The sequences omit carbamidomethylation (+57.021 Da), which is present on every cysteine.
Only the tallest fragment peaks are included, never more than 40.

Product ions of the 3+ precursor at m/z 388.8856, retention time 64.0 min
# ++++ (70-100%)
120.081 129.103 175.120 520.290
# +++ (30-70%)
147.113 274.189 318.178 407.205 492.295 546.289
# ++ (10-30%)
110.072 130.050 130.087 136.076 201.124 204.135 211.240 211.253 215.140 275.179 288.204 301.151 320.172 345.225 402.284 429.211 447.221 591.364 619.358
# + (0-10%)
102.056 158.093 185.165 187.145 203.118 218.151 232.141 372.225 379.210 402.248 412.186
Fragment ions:
- y(1), 147.11
- y(2), 204.14
- y(3), 318.18
- y(4), 447.22
- y(5), 546.29
- b(2), 320.17
- b(3), 407.21
- b(4), 520.29
- b(5), 619.36
- y(1)-18, 129.10
- y(1)-17, 130.09
- y(3)-17, 301.15
- y(4)-18, 429.21
- a(3), 379.21
- a(4), 492.30
- a(5), 591.36
- int SL, 201.12
- imm E, 102.06
- imm Y, 136.08
ID: RYSLVVENGK [99%]
Modified residues: none
Formula: C51H85N15O16
Calculated mass: 1163.6299 Da
Error: +4.4 ppm
Intensity explained: 59%
Bonds covered: 8 of 9
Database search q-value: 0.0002
Source protein: Peroxiredoxin-5 (Prx5, Q960M4)
Residues: 157-166
Measured neutral mass: 1163.635 Da
Stretches of unproven order: R1-Y2

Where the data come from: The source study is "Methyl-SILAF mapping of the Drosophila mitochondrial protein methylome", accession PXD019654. Derived from Drosophila melanogaster. Cleaved with trypsin. Method used for fragmentation: HCD.